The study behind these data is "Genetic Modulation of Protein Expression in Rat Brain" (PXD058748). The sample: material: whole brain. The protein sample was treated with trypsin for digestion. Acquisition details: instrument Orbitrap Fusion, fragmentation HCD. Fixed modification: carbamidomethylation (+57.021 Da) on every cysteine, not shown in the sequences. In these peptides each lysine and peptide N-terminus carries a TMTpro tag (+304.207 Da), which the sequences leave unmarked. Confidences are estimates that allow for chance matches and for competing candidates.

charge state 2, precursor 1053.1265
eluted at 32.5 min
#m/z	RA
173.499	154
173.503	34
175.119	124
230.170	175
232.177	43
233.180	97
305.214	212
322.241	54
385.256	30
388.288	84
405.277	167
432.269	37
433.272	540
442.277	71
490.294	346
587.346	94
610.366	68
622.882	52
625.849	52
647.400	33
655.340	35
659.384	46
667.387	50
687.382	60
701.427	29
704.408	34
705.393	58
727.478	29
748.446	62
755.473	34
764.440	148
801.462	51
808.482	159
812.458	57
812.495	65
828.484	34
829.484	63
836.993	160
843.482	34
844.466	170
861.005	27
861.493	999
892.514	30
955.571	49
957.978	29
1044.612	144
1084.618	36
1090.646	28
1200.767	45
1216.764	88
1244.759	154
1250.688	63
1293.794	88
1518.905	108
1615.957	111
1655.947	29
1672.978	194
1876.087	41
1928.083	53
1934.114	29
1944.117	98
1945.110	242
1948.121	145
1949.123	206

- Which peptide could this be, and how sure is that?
  QGPPQKPPGPAGPIR (prob. 0.99)

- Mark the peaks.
  y1: 175.12
intact tag: 305.21
y3: 385.26
a1: 405.28
b1: 433.27
y4: 442.28
b2: 490.29
b3: 587.35
y6: 610.37
y10^2: 647.40
y7: 667.39
b9^2: 748.45
PPQK internal: 755.47
y8: 764.44
y13^2: 808.48
b5: 812.46
y14-NH3^2: 828.48
y14^2: 836.99
y9-NH3: 844.47
b12^2: 861.01
y9: 861.49
precursor-NH3^2: 1044.61
a6: 1216.76
b6: 1244.76
y10: 1293.79
y12: 1518.91
y13: 1615.96
y14-NH3: 1655.95
y14: 1672.98

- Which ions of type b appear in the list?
  b1, b2, b3, b5, b6, b9 and b12.

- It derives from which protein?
  Synapsin-1 (Syn1, P09951), residues 586 to 600.

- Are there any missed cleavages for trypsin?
  None present.